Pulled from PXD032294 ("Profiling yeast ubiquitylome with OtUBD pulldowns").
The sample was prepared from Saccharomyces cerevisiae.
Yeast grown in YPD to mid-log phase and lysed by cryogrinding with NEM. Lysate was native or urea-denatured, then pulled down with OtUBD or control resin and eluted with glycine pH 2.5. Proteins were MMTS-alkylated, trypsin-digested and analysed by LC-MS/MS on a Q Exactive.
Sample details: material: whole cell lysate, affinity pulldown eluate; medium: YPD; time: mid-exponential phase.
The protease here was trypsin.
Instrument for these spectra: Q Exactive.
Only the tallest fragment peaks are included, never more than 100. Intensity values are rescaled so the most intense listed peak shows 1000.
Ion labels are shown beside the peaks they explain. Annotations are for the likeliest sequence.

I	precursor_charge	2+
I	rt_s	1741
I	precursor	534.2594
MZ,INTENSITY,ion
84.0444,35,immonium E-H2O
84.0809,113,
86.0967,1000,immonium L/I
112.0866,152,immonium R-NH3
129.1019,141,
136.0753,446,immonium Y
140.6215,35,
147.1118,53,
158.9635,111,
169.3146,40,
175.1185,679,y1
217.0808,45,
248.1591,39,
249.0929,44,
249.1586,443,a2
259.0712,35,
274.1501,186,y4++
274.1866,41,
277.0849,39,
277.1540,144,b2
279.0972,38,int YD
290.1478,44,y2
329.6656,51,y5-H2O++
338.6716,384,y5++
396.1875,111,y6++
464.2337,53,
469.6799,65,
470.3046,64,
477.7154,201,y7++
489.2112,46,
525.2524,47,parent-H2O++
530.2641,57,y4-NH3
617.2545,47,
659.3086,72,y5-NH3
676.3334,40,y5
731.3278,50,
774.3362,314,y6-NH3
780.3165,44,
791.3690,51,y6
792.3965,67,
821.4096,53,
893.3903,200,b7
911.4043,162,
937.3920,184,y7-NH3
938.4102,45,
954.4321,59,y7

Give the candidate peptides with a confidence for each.
#1 IYDETRDR	99%

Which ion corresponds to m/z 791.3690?
The peak at m/z 791.3690 is the ion y6, which here means the last 6 residues (DETRDR), charge 1+.

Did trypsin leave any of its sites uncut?
The missed-cleavage count is 1, with no cut after R6.

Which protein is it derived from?
Isoleucine--tRNA ligase, cytoplasmic (ILS1, P09436), residues 246 to 253.

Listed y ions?
y1, y2, y4, y5, y6 and y7.